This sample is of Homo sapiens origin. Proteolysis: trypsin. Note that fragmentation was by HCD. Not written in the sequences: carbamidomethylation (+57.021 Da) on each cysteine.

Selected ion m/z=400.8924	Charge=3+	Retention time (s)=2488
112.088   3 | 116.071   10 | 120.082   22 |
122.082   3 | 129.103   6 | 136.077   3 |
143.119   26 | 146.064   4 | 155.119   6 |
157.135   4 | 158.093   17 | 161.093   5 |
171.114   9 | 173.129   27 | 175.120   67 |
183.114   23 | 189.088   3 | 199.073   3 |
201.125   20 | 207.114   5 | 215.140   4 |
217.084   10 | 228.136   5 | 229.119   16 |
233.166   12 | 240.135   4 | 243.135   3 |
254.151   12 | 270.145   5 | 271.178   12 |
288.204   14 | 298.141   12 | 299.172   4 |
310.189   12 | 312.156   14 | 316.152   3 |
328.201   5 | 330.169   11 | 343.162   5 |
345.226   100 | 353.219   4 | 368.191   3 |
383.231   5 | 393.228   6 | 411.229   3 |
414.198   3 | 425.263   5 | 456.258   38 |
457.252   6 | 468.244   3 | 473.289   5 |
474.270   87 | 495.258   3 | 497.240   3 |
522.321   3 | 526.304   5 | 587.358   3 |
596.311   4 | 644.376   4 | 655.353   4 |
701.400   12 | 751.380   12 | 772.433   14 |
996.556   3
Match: LDTVAGGLQ[Deamidated]GLR [99%]
Mods: deamidation on Q9
Elemental formula: C51H89N15O18
Calculated monoisotopic mass: 1199.6510 Da
Precursor mass error: +3.6 ppm
Bonds covered: 10 of 11
Residues whose order the peaks leave open: L1-D2
Interpreted peaks: [(112.088, "R-17 immonium"), (143.119, "int. VA-28"), (158.093, "y1-17"), (171.114, "int. VA"), (175.120, "y1"), (189.088, "int. DT-28"), (199.073, "int. DT-18"), (201.125, "a2"), (215.140, "int. LQ[Deamidated]-28"), (217.084, "int. DT"), (228.136, "int. VAG"), (229.119, "b2"), (243.135, "int. LQ[Deamidated]"), (271.178, "y2-17"), (288.204, "y2"), (298.141, "int. DTV-18"), (299.172, "int. AGGL"), (312.156, "b3-18"), (316.152, "int. DTV"), (328.201, "y3-17"), (330.169, "b3"), (345.226, "y3"), (411.229, "b4-18"), (456.258, "y4-18"), (474.270, "y4"), (587.358, "y5"), (596.311, "b7-18"), (644.376, "y6"), (701.400, "y7"), (772.433, "y8")]